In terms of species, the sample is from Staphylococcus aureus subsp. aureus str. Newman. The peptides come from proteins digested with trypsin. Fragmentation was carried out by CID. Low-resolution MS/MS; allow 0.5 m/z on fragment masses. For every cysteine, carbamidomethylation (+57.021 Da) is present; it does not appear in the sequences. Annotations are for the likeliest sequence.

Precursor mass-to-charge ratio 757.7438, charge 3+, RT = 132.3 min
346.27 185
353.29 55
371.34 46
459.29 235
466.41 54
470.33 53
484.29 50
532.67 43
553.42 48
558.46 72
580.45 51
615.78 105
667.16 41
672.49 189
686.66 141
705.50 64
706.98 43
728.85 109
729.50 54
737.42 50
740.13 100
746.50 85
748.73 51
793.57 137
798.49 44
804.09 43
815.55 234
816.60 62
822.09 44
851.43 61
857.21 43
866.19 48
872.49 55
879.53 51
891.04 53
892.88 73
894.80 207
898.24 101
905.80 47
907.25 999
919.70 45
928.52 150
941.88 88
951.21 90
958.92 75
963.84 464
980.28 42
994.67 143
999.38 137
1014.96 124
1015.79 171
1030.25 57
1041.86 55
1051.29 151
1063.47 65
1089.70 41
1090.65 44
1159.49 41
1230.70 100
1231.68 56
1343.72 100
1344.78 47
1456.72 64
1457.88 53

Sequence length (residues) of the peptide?
The peptide has 21 residues.

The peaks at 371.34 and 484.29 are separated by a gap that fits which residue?
That is a gap of 112.95, so it matches leucine or isoleucine (L/I) (residue mass 113.08).

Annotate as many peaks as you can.
y3	346.27
y4	459.29
y5	558.46
y7	815.55
y8	928.52
y9	1041.86
y16(2+)	894.80
y17(2+)	951.21
y18(2+)	994.67
y19(2+)	1051.29
b4	371.34
b5	484.29
b11	1159.49
b11(2+)	580.45
b12	1230.70
b12(2+)	615.78
b13	1343.72
b13(2+)	672.49
b14	1456.72
b14(2+)	728.85
b17(2+)	907.25
b18(2+)	963.84
b19(2+)	999.38
y7-NH3	798.49
b4-H2O	353.29
b5-H2O	466.41
b6-H2O	553.42
b17-H2O(2+)	898.24
y6 or b7	686.66
y14(2+) or b15(2+)	793.57
y7 isotope	816.60
b12 isotope	1231.68
b13 isotope	1344.78
b14 isotope	1457.88

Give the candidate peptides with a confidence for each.
AVLSLSDSEQEALIEQVIAQK
Probability: 99%

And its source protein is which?
Chromosome partioning ParB family protein (NWMN_2609, A0A0H3KJC5), residues 188 to 208.